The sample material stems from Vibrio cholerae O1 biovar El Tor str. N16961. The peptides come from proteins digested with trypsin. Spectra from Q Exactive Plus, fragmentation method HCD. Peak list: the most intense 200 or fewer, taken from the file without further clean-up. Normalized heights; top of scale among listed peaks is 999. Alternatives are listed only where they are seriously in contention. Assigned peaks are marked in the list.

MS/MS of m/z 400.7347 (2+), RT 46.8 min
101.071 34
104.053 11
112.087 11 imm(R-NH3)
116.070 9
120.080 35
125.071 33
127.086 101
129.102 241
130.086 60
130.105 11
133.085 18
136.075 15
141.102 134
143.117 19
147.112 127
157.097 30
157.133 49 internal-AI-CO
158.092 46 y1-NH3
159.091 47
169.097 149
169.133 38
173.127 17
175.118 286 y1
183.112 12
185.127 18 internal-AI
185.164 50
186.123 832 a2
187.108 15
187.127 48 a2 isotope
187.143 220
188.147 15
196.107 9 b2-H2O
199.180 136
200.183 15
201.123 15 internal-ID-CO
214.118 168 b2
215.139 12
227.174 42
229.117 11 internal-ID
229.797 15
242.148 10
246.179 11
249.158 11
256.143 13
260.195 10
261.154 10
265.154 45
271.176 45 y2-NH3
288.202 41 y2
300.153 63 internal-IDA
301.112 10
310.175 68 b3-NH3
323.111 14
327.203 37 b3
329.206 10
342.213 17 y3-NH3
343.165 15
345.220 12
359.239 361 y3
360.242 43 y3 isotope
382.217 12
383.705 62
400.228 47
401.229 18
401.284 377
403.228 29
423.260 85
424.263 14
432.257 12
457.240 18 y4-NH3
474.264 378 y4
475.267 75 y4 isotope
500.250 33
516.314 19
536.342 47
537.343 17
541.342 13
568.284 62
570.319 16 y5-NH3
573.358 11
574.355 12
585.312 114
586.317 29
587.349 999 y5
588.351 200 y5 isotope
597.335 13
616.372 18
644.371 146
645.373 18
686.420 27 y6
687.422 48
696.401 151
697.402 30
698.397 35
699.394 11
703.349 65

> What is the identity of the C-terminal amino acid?
Arginine (R)

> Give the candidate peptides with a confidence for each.
NVIDAIR, 99%

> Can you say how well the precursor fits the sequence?
The calculated m/z equals 400.7349; accordingly, the error equals -0.4 ppm.